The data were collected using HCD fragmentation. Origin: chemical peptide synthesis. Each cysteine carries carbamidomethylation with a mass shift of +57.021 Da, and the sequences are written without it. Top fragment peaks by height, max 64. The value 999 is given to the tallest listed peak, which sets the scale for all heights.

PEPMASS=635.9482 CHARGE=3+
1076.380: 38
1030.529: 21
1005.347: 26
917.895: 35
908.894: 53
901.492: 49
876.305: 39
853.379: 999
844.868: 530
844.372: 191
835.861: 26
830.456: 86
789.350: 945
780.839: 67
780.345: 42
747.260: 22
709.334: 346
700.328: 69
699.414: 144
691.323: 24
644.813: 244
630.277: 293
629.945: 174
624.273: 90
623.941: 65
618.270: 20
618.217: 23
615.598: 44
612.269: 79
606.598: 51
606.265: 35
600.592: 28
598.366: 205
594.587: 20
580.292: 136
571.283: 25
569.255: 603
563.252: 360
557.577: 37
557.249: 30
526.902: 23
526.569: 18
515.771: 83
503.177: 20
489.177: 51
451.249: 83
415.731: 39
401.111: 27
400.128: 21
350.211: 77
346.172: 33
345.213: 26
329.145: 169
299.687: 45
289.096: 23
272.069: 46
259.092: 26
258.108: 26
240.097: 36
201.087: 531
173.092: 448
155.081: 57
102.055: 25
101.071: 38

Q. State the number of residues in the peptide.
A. Its length is 16 residues.

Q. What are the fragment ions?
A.
853.379,y_14^2
789.350,y_13^2
569.255,y_14^3
201.087,b_2
844.868,y_14-NH3^2
173.092,a_2
709.334,y_12^2
630.277,precursor-NH3^3
644.813,y_11^2
598.366,y_5
844.372,y_14-H2O^2
629.945,precursor-H2O^3
329.145,b_3
699.414,y_6
580.292,y_10^2
830.456,y_7
451.249,y_8^2
515.771,y_9^2
612.269,y_15^3
350.211,y_6^2
700.328,y_12-H2O^2
780.839,y_13-NH3^2
908.894,y_15-H2O^2
489.177,b_4
901.492,y_8
299.687,y_5^2
780.345,y_13-H2O^2
415.731,y_7^2
876.305,b_7
101.071,imm. Q
1076.380,b_9
240.097,int EQ-H2O
917.895,y_15^2
345.213,y_3
258.108,int EQ
259.092,int EE
1005.347,b_8
102.055,imm. E
571.283,y_10-H2O^2
526.902,y_13^3 M+1
618.217,b_5
289.096,int QC
747.260,b_6
1030.529,y_9
526.569,y_13^3

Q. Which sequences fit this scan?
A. AEQCEEEEAMTPRPTK, probability 0.99